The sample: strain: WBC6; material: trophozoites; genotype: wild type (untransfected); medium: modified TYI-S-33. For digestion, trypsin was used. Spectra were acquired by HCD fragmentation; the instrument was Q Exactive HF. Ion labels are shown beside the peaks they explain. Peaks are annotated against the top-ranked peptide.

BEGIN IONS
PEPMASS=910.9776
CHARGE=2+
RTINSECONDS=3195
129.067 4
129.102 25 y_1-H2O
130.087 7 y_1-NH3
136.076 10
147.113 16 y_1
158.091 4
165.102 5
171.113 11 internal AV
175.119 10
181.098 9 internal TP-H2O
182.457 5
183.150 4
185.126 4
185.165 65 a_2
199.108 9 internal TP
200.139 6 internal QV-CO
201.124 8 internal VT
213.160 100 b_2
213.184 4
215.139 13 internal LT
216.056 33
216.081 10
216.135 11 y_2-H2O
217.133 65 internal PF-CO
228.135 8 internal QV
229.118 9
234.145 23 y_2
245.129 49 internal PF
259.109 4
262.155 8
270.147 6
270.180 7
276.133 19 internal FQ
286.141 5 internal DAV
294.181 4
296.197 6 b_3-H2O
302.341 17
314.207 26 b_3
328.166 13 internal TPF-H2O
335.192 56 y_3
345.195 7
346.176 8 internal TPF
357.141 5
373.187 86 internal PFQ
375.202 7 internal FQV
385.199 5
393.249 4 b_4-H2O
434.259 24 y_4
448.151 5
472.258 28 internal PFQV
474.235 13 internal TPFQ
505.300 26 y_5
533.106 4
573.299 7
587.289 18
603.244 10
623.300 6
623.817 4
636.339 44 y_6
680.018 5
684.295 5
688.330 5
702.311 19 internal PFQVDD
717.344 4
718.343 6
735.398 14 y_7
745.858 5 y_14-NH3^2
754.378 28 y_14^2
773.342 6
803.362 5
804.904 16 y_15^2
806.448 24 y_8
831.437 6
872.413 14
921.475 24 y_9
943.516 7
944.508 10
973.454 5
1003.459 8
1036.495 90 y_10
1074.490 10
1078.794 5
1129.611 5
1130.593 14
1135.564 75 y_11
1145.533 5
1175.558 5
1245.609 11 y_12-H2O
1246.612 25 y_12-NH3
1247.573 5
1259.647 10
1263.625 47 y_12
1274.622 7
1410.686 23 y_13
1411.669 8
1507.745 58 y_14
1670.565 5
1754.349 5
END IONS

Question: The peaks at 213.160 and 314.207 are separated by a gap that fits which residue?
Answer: That is a gap of 101.047, so it matches threonine (T) (residue mass 101.048).

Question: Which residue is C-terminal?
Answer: K, lysine.

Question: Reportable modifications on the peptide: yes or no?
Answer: No reportable modification.

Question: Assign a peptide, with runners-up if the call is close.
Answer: {"VLTPFQVDDAVMAVTSK": "99%"}

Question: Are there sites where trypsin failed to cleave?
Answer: Missed sites: 0.